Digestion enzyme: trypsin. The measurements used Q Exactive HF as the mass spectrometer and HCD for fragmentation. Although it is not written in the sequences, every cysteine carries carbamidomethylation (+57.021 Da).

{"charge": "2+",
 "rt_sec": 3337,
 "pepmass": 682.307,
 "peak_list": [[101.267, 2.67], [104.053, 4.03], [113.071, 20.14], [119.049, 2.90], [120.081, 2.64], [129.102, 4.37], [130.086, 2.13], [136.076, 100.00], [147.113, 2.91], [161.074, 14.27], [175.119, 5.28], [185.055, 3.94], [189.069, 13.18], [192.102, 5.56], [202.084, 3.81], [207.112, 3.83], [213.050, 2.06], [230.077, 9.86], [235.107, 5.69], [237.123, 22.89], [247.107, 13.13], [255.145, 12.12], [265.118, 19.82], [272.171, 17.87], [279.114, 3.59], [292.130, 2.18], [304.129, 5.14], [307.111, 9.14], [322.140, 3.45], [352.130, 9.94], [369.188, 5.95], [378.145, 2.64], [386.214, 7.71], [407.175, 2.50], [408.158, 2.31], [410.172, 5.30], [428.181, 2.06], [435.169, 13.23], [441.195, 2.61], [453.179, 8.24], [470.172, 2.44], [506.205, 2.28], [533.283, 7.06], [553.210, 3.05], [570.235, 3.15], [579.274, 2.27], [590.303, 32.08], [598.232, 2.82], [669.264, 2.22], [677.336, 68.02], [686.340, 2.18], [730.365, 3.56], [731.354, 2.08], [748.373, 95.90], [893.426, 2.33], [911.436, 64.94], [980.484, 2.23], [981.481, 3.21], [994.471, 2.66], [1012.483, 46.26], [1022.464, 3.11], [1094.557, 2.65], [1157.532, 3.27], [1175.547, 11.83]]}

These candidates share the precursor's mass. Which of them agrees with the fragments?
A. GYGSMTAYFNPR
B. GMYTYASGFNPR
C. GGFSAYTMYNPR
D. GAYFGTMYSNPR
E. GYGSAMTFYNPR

GMYTYASGFNPR, listed as B. Compare the matched b and y ions: 4 for A, 13 for B, 3 for C, 4 for D and 3 for E.

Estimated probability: 99%
Ion assignments: Y immonium = 136.076 | y7 = 748.373 | y6 = 677.336 | y8 = 911.436 | y9 = 1012.483 | y5 = 590.303 | internal-YT-CO = 237.123 | internal-YT = 265.118 | y2 = 272.171 | a2 = 161.074 | b4-H2O = 435.169 | b2 = 189.069 | internal-YT-H2O = 247.107 | y2-NH3 = 255.145 | y10 = 1175.547 | b3 = 352.130 | b4 = 453.179 | y3 = 386.214 | y4 = 533.283 | y3-NH3 = 369.188 | internal-YA = 235.107 | internal-YTY-H2O = 410.172 | y1 = 175.119 | internal-YAS-H2O = 304.129 | M immonium = 104.053 | internal-YA-CO = 207.112 | y7-H2O = 730.365 | internal-YAS = 322.140 | y10-H2O = 1157.532 | b5-H2O = 598.232 | y9-H2O = 994.471 | F immonium = 120.081 | y8-H2O = 893.426 | y10-H2O^2+ = 579.274 | b6-H2O = 669.264 | internal-SGF = 292.130 | internal-YTY = 428.181